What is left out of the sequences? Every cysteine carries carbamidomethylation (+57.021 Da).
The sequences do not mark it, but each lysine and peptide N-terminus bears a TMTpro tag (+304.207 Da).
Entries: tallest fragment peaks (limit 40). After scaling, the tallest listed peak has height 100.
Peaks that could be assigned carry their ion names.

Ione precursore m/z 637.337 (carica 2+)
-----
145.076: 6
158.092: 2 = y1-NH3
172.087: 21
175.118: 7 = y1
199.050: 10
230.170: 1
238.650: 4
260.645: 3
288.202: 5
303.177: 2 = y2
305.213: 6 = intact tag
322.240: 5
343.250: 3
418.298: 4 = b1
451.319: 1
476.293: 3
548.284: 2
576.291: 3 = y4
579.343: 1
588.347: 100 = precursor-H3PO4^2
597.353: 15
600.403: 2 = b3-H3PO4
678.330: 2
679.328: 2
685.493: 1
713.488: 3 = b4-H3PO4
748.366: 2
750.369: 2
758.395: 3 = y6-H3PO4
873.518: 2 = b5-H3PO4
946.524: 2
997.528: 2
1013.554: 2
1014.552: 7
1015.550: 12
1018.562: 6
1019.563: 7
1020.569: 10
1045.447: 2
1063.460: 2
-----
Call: LIS[Phospho]LCQR
Assignment confidence: secure
Elemental formula: C45[13C]7H94N13[15N]2O17PS | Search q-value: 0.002 | Residues the ladder does not order: I2-S3, L4-C5

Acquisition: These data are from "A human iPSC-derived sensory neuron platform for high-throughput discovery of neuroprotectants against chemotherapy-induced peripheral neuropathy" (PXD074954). The sample was sourced from Homo sapiens. Proteins were cut into peptides with trypsin. Data were collected with HCD fragmentation on Orbitrap Ascend.